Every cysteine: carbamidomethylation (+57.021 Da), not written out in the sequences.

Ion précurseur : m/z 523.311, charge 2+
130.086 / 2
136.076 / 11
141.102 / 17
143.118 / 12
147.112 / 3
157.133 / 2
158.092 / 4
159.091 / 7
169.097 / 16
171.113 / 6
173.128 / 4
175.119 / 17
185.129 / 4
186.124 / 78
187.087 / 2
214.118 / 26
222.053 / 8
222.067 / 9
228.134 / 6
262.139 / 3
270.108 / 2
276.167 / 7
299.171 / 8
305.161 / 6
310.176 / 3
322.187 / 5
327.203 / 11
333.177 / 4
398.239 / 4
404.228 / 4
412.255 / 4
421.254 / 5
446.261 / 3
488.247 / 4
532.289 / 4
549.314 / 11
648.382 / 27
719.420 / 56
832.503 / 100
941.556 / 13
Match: NVLAVQVFR
Conf.: confident
Mods: none | Molecular formula: C48H80N14O12 | Monoisotopic mass: 1044.6080 Da | Bond coverage: 7 of 8 | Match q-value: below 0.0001 | Protein: beta-galactosidase (KK1_029234, A0A151S2J1) | Organism: Cajanus cajan | Order taken from the database: N1-V2
Explained peaks:
175.119  y1
322.187  y2
421.254  y3
549.314  y4
648.382  y5
719.420  y6
832.503  y7
214.118  b2
327.203  b3
398.239  b4
158.092  y1-NH3
305.161  y2-NH3
404.228  y3-NH3
532.289  y4-NH3
310.176  b3-NH3
186.124  a2
143.118  internal-AV-CO
157.133  internal-LA-CO
171.113  internal-AV
185.129  internal-LA
228.134  internal-VQ
299.171  internal-AVQ
412.255  internal-LAVQ

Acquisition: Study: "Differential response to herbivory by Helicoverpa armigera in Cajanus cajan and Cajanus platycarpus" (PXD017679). Derived from Cajanus cajan. Sample details: material: leaf. For digestion, trypsin was used. Analysis was carried out on Q Exactive HF.